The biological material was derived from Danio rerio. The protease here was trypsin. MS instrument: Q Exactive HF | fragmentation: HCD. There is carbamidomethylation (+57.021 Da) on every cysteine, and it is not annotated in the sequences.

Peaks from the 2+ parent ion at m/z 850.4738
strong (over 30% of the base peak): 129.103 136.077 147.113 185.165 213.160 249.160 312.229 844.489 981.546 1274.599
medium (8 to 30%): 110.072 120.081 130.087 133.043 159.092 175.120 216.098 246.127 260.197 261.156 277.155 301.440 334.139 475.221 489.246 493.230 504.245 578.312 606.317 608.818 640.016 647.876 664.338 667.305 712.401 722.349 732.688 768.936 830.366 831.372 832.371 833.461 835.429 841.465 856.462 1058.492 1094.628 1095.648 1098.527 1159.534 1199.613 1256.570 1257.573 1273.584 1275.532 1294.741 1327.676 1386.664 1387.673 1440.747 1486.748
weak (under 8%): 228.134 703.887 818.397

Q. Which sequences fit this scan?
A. YLESLLHSQQQLIK - very high, 99%

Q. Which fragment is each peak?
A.
- 110.072: immonium H
- 129.103: y1-H2O+
- 130.087: y1-NH3+
- 136.077: immonium Y
- 147.113: y1+
- 249.160: a2+
- 260.197: y2+
- 277.155: b2+
- 475.221: b4-H2O+
- 493.230: b4+
- 606.317: b5+
- 647.876: y11++
- 664.338: b11++
- 703.887: y12-NH3++
- 712.401: y12++
- 768.936: y13++
- 841.465: precursor-H2O++
- 844.489: y7+
- 856.462: b7+
- 981.546: y8+
- 1094.628: y9+
- 1199.613: b10+
- 1294.741: y11+
- 1327.676: b11+
- 1440.747: b12+
Likely interfering peptide: VIVLNTNLYYDQNK, charge 2, m/z 848.95; its peaks: b2+ 213.160, y2+ 261.156, b3+ 312.229, y4+ 504.245, y5+ 667.305, y6+ 830.366